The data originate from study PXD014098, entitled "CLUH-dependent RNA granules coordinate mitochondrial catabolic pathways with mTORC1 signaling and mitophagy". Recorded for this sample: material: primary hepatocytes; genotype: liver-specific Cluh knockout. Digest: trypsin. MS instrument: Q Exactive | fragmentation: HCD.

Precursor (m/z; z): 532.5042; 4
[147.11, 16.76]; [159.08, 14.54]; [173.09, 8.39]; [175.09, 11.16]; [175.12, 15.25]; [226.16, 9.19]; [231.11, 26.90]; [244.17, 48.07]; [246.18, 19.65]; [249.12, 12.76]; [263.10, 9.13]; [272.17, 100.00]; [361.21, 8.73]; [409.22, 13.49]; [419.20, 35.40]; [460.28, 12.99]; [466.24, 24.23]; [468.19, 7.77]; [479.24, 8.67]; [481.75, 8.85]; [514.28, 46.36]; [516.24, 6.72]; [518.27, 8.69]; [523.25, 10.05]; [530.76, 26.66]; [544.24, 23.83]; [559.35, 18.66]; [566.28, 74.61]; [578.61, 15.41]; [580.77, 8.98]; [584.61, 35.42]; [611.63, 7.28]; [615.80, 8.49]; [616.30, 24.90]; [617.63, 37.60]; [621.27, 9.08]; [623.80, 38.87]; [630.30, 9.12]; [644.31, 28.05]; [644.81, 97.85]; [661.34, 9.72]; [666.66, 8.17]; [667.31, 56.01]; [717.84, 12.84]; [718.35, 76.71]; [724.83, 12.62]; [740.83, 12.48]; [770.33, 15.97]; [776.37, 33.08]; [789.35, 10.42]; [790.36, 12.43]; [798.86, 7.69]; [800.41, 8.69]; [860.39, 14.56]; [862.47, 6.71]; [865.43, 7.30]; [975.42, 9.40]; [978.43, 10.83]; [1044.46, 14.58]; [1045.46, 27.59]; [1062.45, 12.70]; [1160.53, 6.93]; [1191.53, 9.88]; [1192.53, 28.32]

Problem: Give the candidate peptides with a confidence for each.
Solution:
  EFVRFDSDAENPRYEPR (confidence 99%)

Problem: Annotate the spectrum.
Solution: y(1) 175.12; a(2) 249.12; int. FD 263.10; y(2) 272.17; y(6)++ 409.22; int. RFD 419.20; y(7)++ 466.24; b(4)-H2O 514.28; int. VRFD 518.27; y(8)++ 530.76; y(9)++ 566.28; y(14)+++ 584.61; y(15)+++ 617.63; y(10)++ 623.80; b(5)-H2O 661.34; y(16)+++ 666.66; y(11)++ 667.31; y(12)++ 724.83; b(6)-H2O 776.37; y(13)-H2O++ 789.35; y(6)-NH3 800.41; b(8)-H2O 978.43